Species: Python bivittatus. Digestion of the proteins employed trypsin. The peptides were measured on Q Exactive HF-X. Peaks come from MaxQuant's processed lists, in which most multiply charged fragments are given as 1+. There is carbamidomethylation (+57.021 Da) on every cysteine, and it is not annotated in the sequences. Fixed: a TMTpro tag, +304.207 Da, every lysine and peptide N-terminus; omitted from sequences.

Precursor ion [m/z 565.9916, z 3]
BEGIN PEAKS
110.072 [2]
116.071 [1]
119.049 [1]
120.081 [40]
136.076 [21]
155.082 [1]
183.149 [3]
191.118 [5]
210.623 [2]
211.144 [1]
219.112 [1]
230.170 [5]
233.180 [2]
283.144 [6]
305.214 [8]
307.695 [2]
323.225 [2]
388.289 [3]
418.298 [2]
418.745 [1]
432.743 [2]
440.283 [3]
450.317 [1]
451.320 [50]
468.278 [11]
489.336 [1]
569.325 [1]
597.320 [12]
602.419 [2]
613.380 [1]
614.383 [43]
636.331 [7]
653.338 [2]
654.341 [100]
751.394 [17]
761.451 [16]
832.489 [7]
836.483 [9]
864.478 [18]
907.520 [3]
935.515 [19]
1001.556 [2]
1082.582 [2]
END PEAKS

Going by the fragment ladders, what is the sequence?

The precursor, m/z 565.9916 with charge state 3+, has neutral mass 1694.953 Da.

We read the y series from the C-terminus, starting from water plus a proton (19.018):
y1 451.320: +432.302 = K(+304.21)
y2 614.383: +163.063 = Y
y3 761.451: +147.068 = F
y4 832.489: +71.038 = A
Step from the final y ion to the whole peptide (MH+): 863.47 = an unassigned stretch

The b ions, taken from the N-terminus, build up from a proton (1.007):
b1 468.278: +467.271 = Y with the terminal +304.21
b2 597.320: +129.042 = E
b3 654.341: +57.021 = G
b4 751.394: +97.053 = P
b5 864.478: +113.084 = L/I
b6 935.515: +71.037 = A
b7 1082.582: +147.067 = F
Subtract the last b ion from the whole peptide (MH+, less water): 595.37 = maybe K(+304.21) + Y; order not shown

matched_peptide = YEGPLAFYK; calculated_mass = 1694.953 Da. These steps cannot tell L from I.

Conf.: secure, 99%
Assigned peaks: y1 451.320, y2 614.383, y2++ 307.695, y3 761.451, y4 832.489, b1 468.278, b2 597.320, b3 654.341, b4 751.394, b5 864.478, b6 935.515, b7 1082.582, b3-H2O 636.331, a1 440.283, a2 569.325, a5 836.483, a6 907.520, int(GP) 155.082, int(PL-CO) 183.149, int(AF-CO) 191.118, int(PL) 211.144, int(AF) 219.112, Imm-F 120.081, Imm-Y 136.076, intact tag 305.214